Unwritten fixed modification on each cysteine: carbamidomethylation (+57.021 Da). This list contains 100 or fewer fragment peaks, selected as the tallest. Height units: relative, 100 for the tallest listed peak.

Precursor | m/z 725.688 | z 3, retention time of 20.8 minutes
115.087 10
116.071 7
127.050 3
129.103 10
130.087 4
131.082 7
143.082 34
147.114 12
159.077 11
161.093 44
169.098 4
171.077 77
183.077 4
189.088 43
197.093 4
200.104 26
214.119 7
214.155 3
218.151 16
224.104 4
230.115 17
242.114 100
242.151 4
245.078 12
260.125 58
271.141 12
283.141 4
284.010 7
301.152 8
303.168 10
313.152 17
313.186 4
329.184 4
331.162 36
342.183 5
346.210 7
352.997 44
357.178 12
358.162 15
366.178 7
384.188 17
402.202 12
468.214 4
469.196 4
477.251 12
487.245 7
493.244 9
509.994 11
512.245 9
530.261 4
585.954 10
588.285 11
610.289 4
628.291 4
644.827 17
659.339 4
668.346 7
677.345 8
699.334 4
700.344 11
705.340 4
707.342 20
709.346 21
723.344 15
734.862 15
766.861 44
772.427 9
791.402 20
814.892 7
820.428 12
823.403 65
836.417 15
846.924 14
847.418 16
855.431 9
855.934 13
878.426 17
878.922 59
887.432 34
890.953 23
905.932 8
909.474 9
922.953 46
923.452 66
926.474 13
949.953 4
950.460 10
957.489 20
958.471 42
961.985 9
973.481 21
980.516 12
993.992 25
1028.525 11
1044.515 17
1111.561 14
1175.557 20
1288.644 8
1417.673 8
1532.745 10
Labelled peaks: int AA-CO (115.087), y1-H2O (129.103), y1-NH3 (130.087), int SA-CO (131.082), int AA (143.082), y1 (147.114), int SA (159.077), a2 (161.093), b2-H2O (171.077), b2 (189.088), int AQ (200.104), int AAA (214.119), int QL-CO (214.155), y2 (218.151), int SAA (230.115), b3-H2O (242.114), int QL (242.151), int DE (245.078), b3 (260.125), int AAQ (271.141), int SAAA (301.152), a4 (303.168), b4-H2O (313.152), int AQL (313.186), y3-NH3 (329.184), b4 (331.162), y3 (346.210), int QLD (357.178), int LDE (358.162), b5-H2O (384.188), b5 (402.202), y8²⁺ (487.245), y4 (493.244), b6-H2O (512.245), b6 (530.261), y10²⁺ (588.285), y11²⁺ (644.827), y6-CH4SO (659.339), y12-CH4SO²⁺ (677.345), y12-H2O²⁺ (700.344), y12²⁺ (709.346), y6 (723.344), y13-CH4SO²⁺ (734.862), y13²⁺ (766.861), y7-CH4SO (772.427), y14-CH4SO²⁺ (791.402), y14-NH3²⁺ (814.892), y14²⁺ (823.403), y7 (836.417), y15-CH4SO²⁺ (855.431), y15-CH4SO²⁺ 13C (855.934), y15-H2O²⁺ (878.426), y15-NH3²⁺ (878.922), y15²⁺ (887.432), y16-CH4SO²⁺ (890.953), y16²⁺ (922.953), y16²⁺ 13C (923.452), y17-CH4SO²⁺ (926.474), y17-NH3²⁺ (949.953), y17²⁺ (958.471), y18-CH4SO²⁺ (961.985), y8 (973.481), y9-CH4SO (980.516), y18²⁺ (993.992), y9 (1044.515), y10-CH4SO (1111.561), y10 (1175.557), y11 (1288.644), y12 (1417.673)
Plausible peptides:
- TSAAAQLDELMAHLTEM[Oxidation]QAK (confidence 70%)
- TSAAAQLDELM[Oxidation]AHLTEMQAK (confidence 30%)
Precursor neutral mass: 2174.042 Da

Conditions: Species sampled: Homo sapiens. Proteins were subjected to digestion with trypsin. The fragmentation method was HCD.